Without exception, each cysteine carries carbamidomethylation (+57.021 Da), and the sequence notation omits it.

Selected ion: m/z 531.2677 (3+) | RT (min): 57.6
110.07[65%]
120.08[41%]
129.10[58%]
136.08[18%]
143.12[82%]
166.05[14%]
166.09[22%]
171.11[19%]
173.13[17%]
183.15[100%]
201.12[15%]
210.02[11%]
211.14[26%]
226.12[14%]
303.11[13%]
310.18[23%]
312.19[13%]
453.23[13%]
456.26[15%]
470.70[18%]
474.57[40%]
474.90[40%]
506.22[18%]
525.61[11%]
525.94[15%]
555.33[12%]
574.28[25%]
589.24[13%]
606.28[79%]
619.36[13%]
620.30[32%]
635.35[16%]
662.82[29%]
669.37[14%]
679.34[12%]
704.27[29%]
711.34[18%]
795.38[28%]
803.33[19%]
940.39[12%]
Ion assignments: 166.05: y1, 303.11: y2, 589.24: y5, 704.27: y6, 803.33: y7, 940.39: y8, 470.70: y8++, 506.22: y9++, 606.28: y11++, 662.82: y12++, 711.34: y13++, 474.57: y13+++, 171.11: b2, 574.28: y11-CH4SO++, 679.34: y13-CH4SO++, 143.12: a2, 312.19: PIT internal, 619.36: PITVAH internal, 110.07: H immonium, 474.90: y13+++ isotope
Candidate: GLPITVAHVDGQTHM[Oxidation]
Match confidence: almost certain, 99%
Modifications: oxidation on M15
Mass error: -0.7 ppm
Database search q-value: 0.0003
Taxon: Homo sapiens
Precursor neutral mass: 1590.781 Da
Residues whose order the peaks leave open: G1-L2, T5-V6, G11-T13

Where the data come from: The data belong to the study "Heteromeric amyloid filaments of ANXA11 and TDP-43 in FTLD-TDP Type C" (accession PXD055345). The sample derives from Homo sapiens. Conditions of this sample: material: prefrontal cortex, sarkosyl-insoluble filament extract; clinical group: FTLD-TDP type C; extract: sarkosyl-insoluble, chymotrypsin digest; fraction: 3. The digest was prepared with chymotrypsin. Fragmentation was carried out by HCD, with Q Exactive Plus as the instrument.